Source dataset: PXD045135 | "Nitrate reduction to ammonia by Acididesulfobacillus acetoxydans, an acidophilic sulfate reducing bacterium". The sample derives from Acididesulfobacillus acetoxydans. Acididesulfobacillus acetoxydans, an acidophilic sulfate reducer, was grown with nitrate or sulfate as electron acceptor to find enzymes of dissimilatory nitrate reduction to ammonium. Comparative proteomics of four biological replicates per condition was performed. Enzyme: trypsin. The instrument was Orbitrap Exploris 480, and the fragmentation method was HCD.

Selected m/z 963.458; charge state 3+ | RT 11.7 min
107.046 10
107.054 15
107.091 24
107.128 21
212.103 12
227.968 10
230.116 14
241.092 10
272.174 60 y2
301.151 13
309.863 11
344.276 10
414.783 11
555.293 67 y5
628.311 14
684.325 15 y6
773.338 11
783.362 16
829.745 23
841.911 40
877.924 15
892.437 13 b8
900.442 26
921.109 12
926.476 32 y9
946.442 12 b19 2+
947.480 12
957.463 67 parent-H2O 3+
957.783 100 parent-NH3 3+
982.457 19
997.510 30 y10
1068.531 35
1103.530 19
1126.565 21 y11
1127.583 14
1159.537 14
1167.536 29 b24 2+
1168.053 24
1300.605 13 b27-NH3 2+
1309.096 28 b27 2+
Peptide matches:
1) ETGDFSRVKDEAGGGQGAEAGGKEPGEPR (prob. 0.60)
2) something unlisted (prob. 0.40)
Observed mass: 2887.352 Da